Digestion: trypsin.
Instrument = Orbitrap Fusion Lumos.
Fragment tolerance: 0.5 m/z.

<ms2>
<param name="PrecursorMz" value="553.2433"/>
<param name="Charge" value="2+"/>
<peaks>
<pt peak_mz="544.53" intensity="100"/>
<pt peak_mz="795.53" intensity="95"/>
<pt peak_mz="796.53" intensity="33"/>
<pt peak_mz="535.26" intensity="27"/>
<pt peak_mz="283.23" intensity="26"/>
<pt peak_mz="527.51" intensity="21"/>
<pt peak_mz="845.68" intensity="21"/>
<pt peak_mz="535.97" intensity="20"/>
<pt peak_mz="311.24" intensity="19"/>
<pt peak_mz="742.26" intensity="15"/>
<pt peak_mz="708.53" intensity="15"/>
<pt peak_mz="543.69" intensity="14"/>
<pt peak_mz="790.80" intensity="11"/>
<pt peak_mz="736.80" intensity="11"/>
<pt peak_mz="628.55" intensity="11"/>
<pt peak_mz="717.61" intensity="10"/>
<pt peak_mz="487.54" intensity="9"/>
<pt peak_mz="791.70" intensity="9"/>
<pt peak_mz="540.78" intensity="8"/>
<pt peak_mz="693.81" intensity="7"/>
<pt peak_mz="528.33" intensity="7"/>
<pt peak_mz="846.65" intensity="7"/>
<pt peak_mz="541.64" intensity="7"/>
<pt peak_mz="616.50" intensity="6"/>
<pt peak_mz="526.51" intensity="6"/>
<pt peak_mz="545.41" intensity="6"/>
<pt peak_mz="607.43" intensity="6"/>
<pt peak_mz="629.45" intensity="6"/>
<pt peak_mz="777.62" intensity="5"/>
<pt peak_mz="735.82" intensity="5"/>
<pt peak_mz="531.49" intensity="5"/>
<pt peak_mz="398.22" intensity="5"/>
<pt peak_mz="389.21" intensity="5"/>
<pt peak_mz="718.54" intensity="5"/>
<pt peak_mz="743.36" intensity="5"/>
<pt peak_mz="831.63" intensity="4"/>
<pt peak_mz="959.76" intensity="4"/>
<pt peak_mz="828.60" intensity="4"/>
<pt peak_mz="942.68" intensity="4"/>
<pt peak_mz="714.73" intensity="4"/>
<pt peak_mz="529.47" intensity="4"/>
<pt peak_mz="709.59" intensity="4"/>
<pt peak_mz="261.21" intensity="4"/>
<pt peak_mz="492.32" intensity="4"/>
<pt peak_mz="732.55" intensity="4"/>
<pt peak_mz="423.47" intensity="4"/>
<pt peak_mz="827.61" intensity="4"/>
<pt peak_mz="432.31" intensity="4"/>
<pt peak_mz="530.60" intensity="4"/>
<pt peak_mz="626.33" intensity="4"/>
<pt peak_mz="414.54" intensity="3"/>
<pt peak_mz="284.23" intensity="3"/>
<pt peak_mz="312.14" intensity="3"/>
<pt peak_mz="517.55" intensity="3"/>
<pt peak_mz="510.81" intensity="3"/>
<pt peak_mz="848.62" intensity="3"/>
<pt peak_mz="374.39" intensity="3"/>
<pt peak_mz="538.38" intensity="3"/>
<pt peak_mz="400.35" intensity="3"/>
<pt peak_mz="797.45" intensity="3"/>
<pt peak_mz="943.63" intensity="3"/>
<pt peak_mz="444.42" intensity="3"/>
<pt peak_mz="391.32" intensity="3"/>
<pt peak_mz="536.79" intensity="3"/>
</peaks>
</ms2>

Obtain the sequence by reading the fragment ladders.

For the precursor at m/z 553.2433 in charge state 2+, the neutral mass is 1104.472 Da.

With water plus a proton (19.018) as the starting point, the y ladder from the C-terminus reads:
y(n) 391.32: +372.30 = perhaps W + W
y(n) 492.32: +101.00 = T
y(n) 607.43: +115.11 = D
y(n) 708.53: +101.10 = T
y(n) 795.53: +87.00 = S
y(n) 942.68: +147.15 = F
Last y -> MH+ (whole peptide): 162.80 = Y

What the steps support is YFSTDT<gap 372.30>; they leave the rest open.

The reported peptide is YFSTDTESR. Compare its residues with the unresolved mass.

Gap 372.30 -> ESR (372.176)
Calculated mass 1104.472 Da; observed 1104.472 Da.

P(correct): 99%
Matched peaks:
  391.32 y3
  492.32 y4
  607.43 y5
  708.53 y6
  795.53 y7
  942.68 y8
  311.24 b2
  374.39 y3-NH3
  283.23 a2
  544.53 precursor-H2O^2+
  709.59 y6 isotope
  796.53 y7 isotope
  943.63 y8 isotope